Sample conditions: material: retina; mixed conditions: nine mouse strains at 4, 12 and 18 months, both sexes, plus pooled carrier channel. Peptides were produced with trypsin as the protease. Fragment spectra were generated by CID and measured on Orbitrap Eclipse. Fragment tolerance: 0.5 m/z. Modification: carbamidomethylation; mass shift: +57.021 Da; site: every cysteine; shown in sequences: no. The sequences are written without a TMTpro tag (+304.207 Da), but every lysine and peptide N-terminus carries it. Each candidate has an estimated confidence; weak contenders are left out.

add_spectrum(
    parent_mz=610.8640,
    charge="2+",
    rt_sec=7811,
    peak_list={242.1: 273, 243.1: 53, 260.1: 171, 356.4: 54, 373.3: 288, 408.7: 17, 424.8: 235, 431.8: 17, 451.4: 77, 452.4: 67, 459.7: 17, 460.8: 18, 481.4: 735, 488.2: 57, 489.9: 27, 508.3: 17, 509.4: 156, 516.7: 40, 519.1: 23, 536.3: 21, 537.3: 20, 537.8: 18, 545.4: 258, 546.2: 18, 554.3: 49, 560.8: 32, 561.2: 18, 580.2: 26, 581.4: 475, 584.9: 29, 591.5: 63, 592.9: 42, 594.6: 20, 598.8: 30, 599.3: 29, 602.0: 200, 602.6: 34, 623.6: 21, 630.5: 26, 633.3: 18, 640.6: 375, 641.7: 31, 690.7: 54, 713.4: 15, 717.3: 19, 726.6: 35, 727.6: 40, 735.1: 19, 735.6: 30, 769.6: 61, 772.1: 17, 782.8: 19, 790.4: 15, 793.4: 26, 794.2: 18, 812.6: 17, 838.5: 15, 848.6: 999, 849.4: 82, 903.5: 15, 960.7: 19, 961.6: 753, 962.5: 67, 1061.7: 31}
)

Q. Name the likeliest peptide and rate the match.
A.
1. FEPGILQL: secure

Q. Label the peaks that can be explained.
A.
y2 +QL 260.1
y3 +L 373.3
y6 +PGI 640.6
y7 +E 769.6
b2 +FE 581.4
b4 +PG 735.6
b5 +I 848.6
b6 +L 961.6
y2-H2O 242.1
y3-NH3 356.4
a7 1061.7
p-H2O++ 602.0
y6 iso1 641.7
b5 iso1 849.4
b6 iso1 962.5